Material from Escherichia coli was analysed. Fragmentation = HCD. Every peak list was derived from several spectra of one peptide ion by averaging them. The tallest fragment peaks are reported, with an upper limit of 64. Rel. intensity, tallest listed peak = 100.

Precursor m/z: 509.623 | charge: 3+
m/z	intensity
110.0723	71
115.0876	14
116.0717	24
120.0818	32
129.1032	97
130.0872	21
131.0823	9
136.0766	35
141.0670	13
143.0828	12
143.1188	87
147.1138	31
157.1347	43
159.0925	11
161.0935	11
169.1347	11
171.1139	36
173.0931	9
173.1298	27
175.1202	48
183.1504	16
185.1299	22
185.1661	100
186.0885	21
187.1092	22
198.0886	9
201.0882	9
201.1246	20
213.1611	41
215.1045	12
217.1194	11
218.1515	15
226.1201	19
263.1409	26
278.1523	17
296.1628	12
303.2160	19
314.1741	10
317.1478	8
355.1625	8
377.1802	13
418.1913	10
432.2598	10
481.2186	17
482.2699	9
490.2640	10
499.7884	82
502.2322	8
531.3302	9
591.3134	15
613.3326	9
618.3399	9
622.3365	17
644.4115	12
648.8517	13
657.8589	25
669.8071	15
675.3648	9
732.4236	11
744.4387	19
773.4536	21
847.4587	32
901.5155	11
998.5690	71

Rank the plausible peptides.
* VLASGTPQELVEKR (prob. 0.99)

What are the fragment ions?
175.1202 → y1
185.1661 → a2
213.1611 → b2
303.2160 → y2
317.1478 → internal-ASGT
355.1625 → internal-PQE
432.2598 → y3
499.7884 → y8 2+
531.3302 → y4
613.3326 → y11-H2O 2+
622.3365 → y11 2+
644.4115 → y5
648.8517 → y12-H2O 2+
657.8589 → y12 2+
773.4536 → y6
901.5155 → y7
998.5690 → y8